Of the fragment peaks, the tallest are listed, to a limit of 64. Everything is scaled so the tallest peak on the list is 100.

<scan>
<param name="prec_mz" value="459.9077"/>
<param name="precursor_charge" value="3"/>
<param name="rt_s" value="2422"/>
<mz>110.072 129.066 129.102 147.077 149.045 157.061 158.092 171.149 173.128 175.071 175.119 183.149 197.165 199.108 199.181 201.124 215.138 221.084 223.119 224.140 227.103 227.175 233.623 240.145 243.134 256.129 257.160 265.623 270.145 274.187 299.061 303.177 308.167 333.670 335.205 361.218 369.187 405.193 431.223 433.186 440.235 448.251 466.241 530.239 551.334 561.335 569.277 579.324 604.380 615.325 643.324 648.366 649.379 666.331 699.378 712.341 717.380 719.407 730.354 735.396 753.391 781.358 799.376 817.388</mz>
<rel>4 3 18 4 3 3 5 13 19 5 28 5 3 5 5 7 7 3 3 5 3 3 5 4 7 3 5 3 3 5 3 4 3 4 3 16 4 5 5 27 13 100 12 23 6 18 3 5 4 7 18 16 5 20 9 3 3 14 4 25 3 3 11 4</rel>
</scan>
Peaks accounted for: 147.077 [int(SS-CO)] | 157.061 [int(SS-H2O)] | 158.092 [y1-NH3] | 173.128 [int(LS-CO)] | 175.071 [int(SS)] | 175.119 [y1] | 199.108 [int(EP-CO)] | 201.124 [int(LS)] | 227.103 [int(EP)] | 240.145 [b2-CH4SO] | 257.160 [y2-NH3] | 265.623 [b4^2] | 274.187 [y2] | 361.218 [y3] | 369.187 [b3-CH4SO] | 405.193 [a3] | 431.223 [y4-NH3] | 433.186 [b3] | 448.251 [y4] | 466.241 [b4-CH4SO] | 530.239 [b4] | 561.335 [y5] | 579.324 [b5-CH4SO] | 615.325 [a5] | 643.324 [b5] | 648.366 [y6] | 712.341 [b6-H2O] | 730.354 [b6] | 735.396 [y7] | 753.391 [b7-CH4SO] | 799.376 [b7-H2O] | 817.388 [b7]
Sequence: M(ox)REPLSSISSVR
Estimated confidence: 99%
Chemical formula: C56H100N18O20S
Monoisotopic mass: 1376.7082 Da
Cleavages seen: 9 of 11
Protein: Sphingosine 1-phosphate receptor 4 (S1PR4, O95977)
Location: 371-382
Precursor neutral mass: 1376.701 Da

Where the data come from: Sample: Homo sapiens. Digestion of the proteins employed trypsin. Fragmentation mode: HCD.